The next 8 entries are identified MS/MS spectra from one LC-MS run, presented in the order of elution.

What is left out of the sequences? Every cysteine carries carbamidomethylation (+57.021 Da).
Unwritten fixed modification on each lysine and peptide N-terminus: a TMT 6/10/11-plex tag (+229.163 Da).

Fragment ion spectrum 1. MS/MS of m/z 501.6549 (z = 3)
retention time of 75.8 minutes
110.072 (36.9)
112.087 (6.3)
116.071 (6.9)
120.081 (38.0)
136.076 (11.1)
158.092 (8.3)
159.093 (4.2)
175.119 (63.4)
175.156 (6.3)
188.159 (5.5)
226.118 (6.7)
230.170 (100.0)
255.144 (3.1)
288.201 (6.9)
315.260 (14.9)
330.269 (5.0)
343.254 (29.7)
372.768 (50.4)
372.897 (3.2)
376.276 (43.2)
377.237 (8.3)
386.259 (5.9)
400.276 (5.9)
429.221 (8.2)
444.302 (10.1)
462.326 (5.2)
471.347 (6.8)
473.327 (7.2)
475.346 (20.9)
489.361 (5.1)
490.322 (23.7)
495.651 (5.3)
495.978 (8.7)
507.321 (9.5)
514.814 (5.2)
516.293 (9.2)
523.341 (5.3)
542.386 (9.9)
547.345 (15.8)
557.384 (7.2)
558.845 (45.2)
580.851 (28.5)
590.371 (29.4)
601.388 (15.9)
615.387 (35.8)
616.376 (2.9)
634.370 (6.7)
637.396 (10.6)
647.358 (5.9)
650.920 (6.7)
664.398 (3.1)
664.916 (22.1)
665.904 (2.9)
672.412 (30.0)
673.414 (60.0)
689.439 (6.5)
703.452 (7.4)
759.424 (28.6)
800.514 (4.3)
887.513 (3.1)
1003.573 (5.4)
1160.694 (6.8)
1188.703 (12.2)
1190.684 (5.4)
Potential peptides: {"IFGPDKLVR": 0.99}
Molecular formula: C65[13C]8H121N15[15N]2O16
Monoisotopic mass: 1501.9386 Da
Precursor error: +2.8 ppm
Share of listed intensity explained: 54%
From protein: DNA repair protein XRCC1 (Xrcc1, Q60596)
Species: Mus musculus
Labelled peaks: [(112.087, "R-NH3 immonium"), (120.081, "F immonium"), (158.092, "y1-NH3+"), (175.119, "y1+"), (230.170, "whole tag"), (315.260, "a1+"), (343.254, "b1+"), (372.768, "y4++"), (462.326, "a2+"), (471.347, "int. KL"), (490.322, "b2+"), (495.651, "prec-H2O+++"), (495.978, "prec-NH3+++"), (507.321, "y7++"), (547.345, "b3+"), (558.845, "b6++"), (580.851, "y8++"), (615.387, "b7++"), (664.916, "b8++"), (759.424, "b5+"), (1160.694, "y8+")]

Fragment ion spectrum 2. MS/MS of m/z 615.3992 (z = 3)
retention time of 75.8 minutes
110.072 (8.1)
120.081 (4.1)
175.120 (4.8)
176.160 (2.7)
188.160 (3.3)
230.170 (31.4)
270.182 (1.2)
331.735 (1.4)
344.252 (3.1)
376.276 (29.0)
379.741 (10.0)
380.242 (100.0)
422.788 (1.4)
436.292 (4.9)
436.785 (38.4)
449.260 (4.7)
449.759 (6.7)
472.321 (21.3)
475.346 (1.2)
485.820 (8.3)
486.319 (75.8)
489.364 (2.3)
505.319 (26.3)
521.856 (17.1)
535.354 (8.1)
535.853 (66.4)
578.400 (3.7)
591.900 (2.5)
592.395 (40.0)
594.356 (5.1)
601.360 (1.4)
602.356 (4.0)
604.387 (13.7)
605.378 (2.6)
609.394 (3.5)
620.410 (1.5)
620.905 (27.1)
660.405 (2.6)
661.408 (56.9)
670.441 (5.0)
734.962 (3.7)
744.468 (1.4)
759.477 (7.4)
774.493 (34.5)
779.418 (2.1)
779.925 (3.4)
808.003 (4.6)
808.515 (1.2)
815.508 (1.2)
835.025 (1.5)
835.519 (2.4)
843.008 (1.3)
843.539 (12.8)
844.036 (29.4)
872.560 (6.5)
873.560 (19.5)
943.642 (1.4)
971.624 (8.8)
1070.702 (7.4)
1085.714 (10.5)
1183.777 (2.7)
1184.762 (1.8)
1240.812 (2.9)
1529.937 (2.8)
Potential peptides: {"GKDIVVLGVEK": 0.99}
Molecular formula: C76[13C]12H153N16[15N]3O22
Monoisotopic mass: 1843.1751 Da
Precursor error: +0.4 ppm
Share of listed intensity explained: 75%
From protein: Proteasome subunit alpha type-7 (Psma7, Q9Z2U0)
Species: Mus musculus
Labelled peaks: [(230.170, "whole tag"), (270.182, "int. VLG"), (376.276, "y1+"), (380.242, "b3++"), (436.785, "b4++"), (486.319, "b5++"), (505.319, "y2+"), (535.853, "b6++"), (592.395, "b7++"), (604.387, "y3+"), (609.394, "prec-H2O+++"), (620.905, "b8++"), (661.408, "y4+"), (670.441, "b9++"), (734.962, "b10++"), (759.477, "b3+"), (774.493, "y5+"), (872.560, "b4+"), (873.560, "y6+"), (971.624, "b5+"), (1070.702, "b6+"), (1085.714, "y8+"), (1183.777, "b7+"), (1240.812, "b8+")]

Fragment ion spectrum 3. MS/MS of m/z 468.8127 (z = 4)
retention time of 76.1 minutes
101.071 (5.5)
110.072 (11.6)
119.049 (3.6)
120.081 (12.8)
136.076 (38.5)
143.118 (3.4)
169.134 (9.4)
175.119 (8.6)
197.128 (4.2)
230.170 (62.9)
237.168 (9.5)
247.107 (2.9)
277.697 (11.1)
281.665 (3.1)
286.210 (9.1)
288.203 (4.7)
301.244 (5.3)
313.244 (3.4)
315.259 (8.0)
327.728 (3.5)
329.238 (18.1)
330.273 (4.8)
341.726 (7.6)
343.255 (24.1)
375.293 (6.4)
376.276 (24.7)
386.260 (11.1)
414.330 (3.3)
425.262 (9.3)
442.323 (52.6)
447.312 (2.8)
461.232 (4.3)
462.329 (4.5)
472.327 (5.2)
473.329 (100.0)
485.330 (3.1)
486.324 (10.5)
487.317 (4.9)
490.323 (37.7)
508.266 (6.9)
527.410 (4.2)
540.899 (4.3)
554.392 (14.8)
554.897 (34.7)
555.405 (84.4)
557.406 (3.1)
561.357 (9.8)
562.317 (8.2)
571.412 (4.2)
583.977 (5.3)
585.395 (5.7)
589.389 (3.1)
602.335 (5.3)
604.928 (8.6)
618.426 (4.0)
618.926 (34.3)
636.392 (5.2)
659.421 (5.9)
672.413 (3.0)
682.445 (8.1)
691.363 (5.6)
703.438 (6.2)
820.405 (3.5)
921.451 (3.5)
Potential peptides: {"VLIPVKQYPK": 0.99}
Molecular formula: C82[13C]12H157N16[15N]3O19
Monoisotopic mass: 1871.2217 Da
Precursor error: +0.0 ppm
Share of listed intensity explained: 64%
Labelled peaks: [(101.071, "Q immonium"), (136.076, "Y immonium"), (169.134, "int. PV-CO"), (197.128, "int. PV"), (230.170, "whole tag"), (237.168, "y2++"), (301.244, "a1+"), (329.238, "b1+"), (376.276, "y1+"), (414.330, "a2+"), (442.323, "b2+"), (473.329, "y2+"), (486.324, "int. KQ"), (527.410, "a3+"), (554.897, "b6++"), (555.405, "b3+"), (561.357, "y5++"), (585.395, "int. VKQ"), (618.926, "b7++"), (636.392, "y3+"), (659.421, "y7++"), (682.445, "int. PVKQ")]
Apparently also in the isolation window: IFVGGIKEDTEEHHLR/5 at m/z 468.46, with y1+ 175.119, y2+ 288.203, y3+ 425.262, b2+ 490.323, y4+ 562.317, b3+ 589.389, y5+ 691.363, b5+ 703.438, y6+ 820.405, y7+ 921.451

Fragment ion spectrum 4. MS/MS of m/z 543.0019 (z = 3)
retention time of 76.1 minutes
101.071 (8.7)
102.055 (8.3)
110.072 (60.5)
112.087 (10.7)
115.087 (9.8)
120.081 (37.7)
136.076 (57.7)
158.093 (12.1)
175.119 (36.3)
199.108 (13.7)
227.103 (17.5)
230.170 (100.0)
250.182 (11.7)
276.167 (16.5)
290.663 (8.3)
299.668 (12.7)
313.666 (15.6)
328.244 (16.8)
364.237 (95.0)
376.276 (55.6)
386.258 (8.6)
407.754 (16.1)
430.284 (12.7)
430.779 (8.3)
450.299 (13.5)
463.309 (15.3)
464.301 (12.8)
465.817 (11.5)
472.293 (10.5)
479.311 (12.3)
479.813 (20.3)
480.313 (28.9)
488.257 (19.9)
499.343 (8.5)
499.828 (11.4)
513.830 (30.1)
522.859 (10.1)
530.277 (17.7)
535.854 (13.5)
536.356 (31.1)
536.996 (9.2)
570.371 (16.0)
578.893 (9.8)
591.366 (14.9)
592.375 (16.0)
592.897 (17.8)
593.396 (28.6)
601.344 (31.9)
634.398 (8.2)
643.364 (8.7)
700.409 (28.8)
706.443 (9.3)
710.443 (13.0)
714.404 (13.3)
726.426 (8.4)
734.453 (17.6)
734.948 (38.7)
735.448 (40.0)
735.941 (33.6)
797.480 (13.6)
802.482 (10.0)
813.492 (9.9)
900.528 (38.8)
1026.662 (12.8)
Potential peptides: {"LRLDSIVIQQGR": 0.99}
Molecular formula: C68[13C]4H128N21[15N]O20
Monoisotopic mass: 1625.9780 Da
Precursor error: +3.6 ppm
Share of listed intensity explained: 39%
Labelled peaks: [(101.071, "Q immonium"), (112.087, "R-NH3 immonium"), (158.093, "y1-NH3+"), (175.119, "y1+"), (230.170, "whole tag"), (250.182, "b2++"), (364.237, "b4++"), (407.754, "b5++"), (464.301, "b6++"), (488.257, "y4+"), (513.830, "b7++"), (536.996, "prec-H2O+++"), (570.371, "b8++"), (601.344, "y5+"), (634.398, "b9++"), (700.409, "y6+"), (710.443, "b4-NH3+"), (797.480, "b5-NH3+"), (813.492, "y7+"), (900.528, "y8+"), (1026.662, "b7+")]

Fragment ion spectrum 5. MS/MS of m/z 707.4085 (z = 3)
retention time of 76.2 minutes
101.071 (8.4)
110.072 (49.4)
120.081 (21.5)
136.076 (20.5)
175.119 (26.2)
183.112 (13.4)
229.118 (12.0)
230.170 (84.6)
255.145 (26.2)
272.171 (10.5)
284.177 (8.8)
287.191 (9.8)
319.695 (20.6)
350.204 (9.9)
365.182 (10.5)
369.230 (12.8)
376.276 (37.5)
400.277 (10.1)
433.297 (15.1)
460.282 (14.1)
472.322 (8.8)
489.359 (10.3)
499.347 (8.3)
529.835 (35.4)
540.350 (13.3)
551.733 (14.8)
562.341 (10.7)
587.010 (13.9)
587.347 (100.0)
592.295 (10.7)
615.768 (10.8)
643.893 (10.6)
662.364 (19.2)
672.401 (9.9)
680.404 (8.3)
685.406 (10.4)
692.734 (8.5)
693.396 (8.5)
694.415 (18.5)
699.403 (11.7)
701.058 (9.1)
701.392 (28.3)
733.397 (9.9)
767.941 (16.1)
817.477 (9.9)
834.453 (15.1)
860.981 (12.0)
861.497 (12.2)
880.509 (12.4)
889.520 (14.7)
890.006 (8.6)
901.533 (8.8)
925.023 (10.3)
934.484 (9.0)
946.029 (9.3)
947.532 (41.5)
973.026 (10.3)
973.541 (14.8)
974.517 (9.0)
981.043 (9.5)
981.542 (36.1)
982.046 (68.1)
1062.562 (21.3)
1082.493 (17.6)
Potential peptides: {"GIVSKDDITFVSGAPR": 0.99}
Molecular formula: C89[13C]8H160N22[15N]2O28
Monoisotopic mass: 2119.2043 Da
Precursor error: -0.3 ppm
Share of listed intensity explained: 51%
From protein: Integrin alpha-6 (Itga6, Q61739)
Species: Mus musculus
Labelled peaks: [(120.081, "F immonium"), (175.119, "y1+"), (229.118, "int. DI"), (230.170, "whole tag"), (255.145, "y2-NH3+"), (272.171, "y2+"), (287.191, "b1+"), (400.277, "b2+"), (472.322, "b5++"), (499.347, "b3+"), (529.835, "b6++"), (587.347, "b7++"), (643.893, "b8++"), (685.406, "b9-H2O++"), (694.415, "b9++"), (701.392, "prec-H2O+++"), (733.397, "y7+"), (767.941, "b10++"), (817.477, "b11++"), (834.453, "y8+"), (860.981, "b12++"), (880.509, "b13-H2O++"), (889.520, "b13++"), (925.023, "b14++"), (947.532, "y9+"), (973.541, "b15++"), (1062.562, "y10+")]

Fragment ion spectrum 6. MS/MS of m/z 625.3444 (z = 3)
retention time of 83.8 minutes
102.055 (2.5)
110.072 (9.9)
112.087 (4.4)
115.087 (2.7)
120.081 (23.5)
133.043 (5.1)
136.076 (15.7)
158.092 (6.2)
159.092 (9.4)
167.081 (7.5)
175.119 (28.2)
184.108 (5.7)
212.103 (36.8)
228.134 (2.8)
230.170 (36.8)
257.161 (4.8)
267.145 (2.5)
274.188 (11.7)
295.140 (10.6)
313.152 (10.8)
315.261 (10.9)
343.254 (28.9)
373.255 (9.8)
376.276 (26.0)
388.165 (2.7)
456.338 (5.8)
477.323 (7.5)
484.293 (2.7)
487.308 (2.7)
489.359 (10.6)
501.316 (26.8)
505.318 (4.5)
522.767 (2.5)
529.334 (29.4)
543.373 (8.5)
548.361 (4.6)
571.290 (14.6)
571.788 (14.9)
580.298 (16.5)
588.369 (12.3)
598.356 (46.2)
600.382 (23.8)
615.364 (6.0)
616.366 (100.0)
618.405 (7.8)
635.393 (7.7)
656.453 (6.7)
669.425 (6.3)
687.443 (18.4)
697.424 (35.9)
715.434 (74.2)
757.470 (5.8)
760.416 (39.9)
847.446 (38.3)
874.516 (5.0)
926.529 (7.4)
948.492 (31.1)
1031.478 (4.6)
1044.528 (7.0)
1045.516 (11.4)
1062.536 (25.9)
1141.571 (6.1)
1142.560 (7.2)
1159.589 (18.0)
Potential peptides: {"IWSVPNTSCVQVVR": 0.99}
Molecular formula: C80[13C]4H137N22[15N]O23S
Monoisotopic mass: 1873.0083 Da
Precursor error: +1.6 ppm
Share of listed intensity explained: 82%
From protein: Pre-mRNA-processing factor 19 (Prpf19, Q99KP6)
Species: Mus musculus
Labelled peaks: [(112.087, "R-NH3 immonium"), (133.043, "C(cam) immonium"), (158.092, "y1-NH3+"), (159.092, "W immonium"), (175.119, "y1+"), (184.108, "int. PN-CO"), (212.103, "int. PN"), (228.134, "int. VQ"), (230.170, "whole tag"), (257.161, "y2-NH3+"), (274.188, "y2+"), (295.140, "int. PNT-H2O"), (313.152, "int. PNT"), (315.261, "a1+"), (343.254, "b1+"), (373.255, "y3+"), (388.165, "int. CVQ"), (484.293, "y4-NH3+"), (501.316, "y4+"), (522.767, "y9-H2O++"), (529.334, "b2+"), (571.290, "y10-H2O++"), (571.788, "y10-NH3++"), (580.298, "y10++"), (588.369, "a3+"), (598.356, "b3-H2O+"), (600.382, "y5+"), (616.366, "b3+"), (687.443, "a4+"), (697.424, "b4-H2O+"), (715.434, "b4+"), (760.416, "y6+"), (847.446, "y7+"), (926.529, "b6+"), (948.492, "y8+"), (1044.528, "y9-H2O+"), (1045.516, "y9-NH3+"), (1062.536, "y9+"), (1141.571, "y10-H2O+"), (1142.560, "y10-NH3+"), (1159.589, "y10+")]

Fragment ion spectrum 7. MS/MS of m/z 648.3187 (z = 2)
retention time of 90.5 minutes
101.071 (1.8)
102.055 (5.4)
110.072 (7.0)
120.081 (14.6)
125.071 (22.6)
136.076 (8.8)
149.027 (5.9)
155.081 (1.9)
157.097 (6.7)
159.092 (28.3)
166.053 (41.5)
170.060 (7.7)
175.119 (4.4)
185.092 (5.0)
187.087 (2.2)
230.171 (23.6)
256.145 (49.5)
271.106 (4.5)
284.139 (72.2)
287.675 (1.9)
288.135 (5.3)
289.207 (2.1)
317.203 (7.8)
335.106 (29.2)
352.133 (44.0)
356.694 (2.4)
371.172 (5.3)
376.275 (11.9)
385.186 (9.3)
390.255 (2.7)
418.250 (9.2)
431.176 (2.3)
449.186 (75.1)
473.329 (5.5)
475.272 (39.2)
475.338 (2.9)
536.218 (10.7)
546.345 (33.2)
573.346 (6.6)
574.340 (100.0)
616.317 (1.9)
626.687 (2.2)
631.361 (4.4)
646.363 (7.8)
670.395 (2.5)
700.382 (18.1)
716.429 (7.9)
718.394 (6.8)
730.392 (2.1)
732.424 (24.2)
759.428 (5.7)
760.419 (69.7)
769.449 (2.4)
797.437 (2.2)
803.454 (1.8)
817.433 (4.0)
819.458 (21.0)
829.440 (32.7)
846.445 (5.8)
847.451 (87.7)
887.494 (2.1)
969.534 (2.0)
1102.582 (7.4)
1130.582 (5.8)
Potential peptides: {"STGVWSPWM(ox)": 0.99}
Molecular formula: C57[13C]4H87N12[15N]O16S
Monoisotopic mass: 1294.6219 Da
Precursor error: +0.7 ppm
Share of listed intensity explained: 79%
From protein: Arylsulfatase B (Arsb, P50429)
Species: Mus musculus
Labelled peaks: [(102.055, "y1-CH4SO+"), (157.097, "int. GV"), (159.092, "W immonium"), (166.053, "y1+"), (185.092, "int. SP"), (230.171, "whole tag"), (256.145, "int. PW-CO"), (284.139, "int. PW"), (288.135, "y2-CH4SO+"), (289.207, "a1+"), (317.203, "b1+"), (352.133, "y2+"), (371.172, "int. WSP"), (385.186, "y3-CH4SO+"), (390.255, "a2+"), (418.250, "b2+"), (431.176, "y3-H2O+"), (449.186, "y3+"), (475.272, "b3+"), (536.218, "y4+"), (546.345, "a4+"), (574.340, "b4+"), (616.317, "prec-CH4SO++"), (732.424, "a5+"), (760.419, "b5+"), (819.458, "a6+"), (829.440, "b6-H2O+"), (847.451, "b6+"), (1102.582, "a8+"), (1130.582, "b8+")]

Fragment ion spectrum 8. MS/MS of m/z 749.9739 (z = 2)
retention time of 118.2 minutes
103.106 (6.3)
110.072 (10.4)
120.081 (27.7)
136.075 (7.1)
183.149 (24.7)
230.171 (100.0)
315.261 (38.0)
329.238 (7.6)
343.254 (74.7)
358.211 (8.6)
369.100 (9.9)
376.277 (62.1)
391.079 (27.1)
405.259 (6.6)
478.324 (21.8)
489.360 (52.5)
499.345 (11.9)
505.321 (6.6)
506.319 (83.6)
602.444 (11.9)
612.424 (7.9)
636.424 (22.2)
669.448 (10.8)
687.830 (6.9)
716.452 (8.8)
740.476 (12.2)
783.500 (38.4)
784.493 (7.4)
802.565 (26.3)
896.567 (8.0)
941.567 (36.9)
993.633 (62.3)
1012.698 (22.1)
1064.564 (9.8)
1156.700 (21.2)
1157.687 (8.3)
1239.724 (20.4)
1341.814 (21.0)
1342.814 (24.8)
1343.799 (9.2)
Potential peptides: {"LYPIFFLK": 0.99}
Molecular formula: C72[13C]8H121N11[15N]2O14
Monoisotopic mass: 1497.9365 Da
Precursor error: -2.2 ppm
Share of listed intensity explained: 65%
From protein: PMS1 homolog 1, mismatch repair system component (Pms1, Q8K119)
Species: Mus musculus
Labelled peaks: [(120.081, "F immonium"), (136.075, "Y immonium"), (230.171, "whole tag"), (315.261, "a1+"), (343.254, "b1+"), (358.211, "int. PIF"), (376.277, "y1+"), (478.324, "a2+"), (489.360, "y2+"), (506.319, "b2+"), (636.424, "y3+"), (716.452, "b4+"), (783.500, "y4+"), (896.567, "y5+"), (993.633, "y6+"), (1156.700, "y7+")]

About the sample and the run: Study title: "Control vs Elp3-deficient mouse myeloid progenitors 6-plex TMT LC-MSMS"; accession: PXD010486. The sample derives from Mus musculus. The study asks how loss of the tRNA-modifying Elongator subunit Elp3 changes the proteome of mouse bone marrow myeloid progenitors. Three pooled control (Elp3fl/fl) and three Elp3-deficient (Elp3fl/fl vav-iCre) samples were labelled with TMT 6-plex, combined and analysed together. Recorded for this sample: material: bone marrow myeloid progenitor cells (Lineage- Sca1- Kit+); genotypes mixed: control (Elp3 floxed) and Elp3-deficient (Elp3 floxed vav-iCre), 3 each. Proteins were digested with trypsin. The spectra were recorded on Q Exactive.